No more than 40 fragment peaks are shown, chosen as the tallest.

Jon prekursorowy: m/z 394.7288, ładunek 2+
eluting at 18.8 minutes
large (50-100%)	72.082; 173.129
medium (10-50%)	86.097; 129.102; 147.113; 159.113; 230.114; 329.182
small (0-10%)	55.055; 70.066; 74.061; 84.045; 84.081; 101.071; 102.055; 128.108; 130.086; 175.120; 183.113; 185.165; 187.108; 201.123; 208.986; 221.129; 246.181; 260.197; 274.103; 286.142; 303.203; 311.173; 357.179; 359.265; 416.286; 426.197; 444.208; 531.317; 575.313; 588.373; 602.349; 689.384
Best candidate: VSADLGVK
How sure: near certain
Mods: none; Monoisotopic mass: 787.4440 Da; Error: -1.2 ppm; Measured neutral mass: 787.443 Da
What each peak is: y1+ +K at 147.113; y2+ +V at 246.181; y3+ +G at 303.203; y4+ +L at 416.286; y5+ +D at 531.317; y6+ +A at 602.349; y7+ +S at 689.384; b2+ +VS at 187.108; y1-H2O+ at 129.102; y1-NH3+ at 130.086; a2+ at 159.113; internal-SAD at 274.103; internal-DLG at 286.142; internal-ADLG at 357.179; V immonium at 72.082; K-NH3 immonium at 84.081; L/I immonium at 86.097

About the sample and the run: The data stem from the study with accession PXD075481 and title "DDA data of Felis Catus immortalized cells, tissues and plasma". Material from Felis catus was analysed. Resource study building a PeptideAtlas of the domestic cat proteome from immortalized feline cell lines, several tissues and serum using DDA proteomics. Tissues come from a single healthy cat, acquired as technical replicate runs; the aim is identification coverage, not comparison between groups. Recorded for this sample: material: brain tissue; health: healthy. Digestion protease: trypsin. The fragmentation method was HCD, and the measurements were made on Q Exactive HF.